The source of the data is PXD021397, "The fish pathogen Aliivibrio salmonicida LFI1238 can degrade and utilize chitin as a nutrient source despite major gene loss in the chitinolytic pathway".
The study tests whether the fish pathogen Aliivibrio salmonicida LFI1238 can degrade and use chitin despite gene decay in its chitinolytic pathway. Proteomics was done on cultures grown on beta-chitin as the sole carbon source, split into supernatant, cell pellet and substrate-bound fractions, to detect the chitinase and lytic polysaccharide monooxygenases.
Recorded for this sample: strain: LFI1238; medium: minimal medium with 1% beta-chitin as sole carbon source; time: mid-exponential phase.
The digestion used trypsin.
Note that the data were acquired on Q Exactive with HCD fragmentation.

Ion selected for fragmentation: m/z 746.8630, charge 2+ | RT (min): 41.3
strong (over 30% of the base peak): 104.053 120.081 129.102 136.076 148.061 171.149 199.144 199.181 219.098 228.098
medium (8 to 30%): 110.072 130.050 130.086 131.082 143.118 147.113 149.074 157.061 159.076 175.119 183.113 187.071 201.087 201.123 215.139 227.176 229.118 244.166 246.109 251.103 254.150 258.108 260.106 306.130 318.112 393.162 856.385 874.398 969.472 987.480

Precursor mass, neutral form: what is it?
1491.711 Da, obtained as 2 × (m/z − 1.00728).

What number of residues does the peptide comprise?
Peptide length = 15 residues.

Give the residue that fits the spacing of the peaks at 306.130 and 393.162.
The peaks are 87.032 apart, matching serine (S) with residue mass 87.032.

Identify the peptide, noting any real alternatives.
VVMGEAEGTLISSAE
Match confidence: secure, 99%

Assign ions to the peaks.
y1 = 148.061; y2 = 219.098; y3 = 306.130; y4 = 393.162; b2 = 199.144; b9 = 874.398; b10 = 987.480; y1-H2O = 130.050; y2-H2O = 201.087; b9-H2O = 856.385; b10-H2O = 969.472; a2 = 171.149; internal GT-CO = 131.082; internal GT = 159.076; internal IS-H2O = 183.113; internal GE = 187.071; internal LI-CO = 199.181; internal IS = 201.123; internal TL = 215.139; internal LI = 227.176; internal SSA-H2O = 228.098; internal SSA = 246.109; internal GEA = 258.108; internal MGE = 318.112; imm. M = 104.053

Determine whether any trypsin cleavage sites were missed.
None present.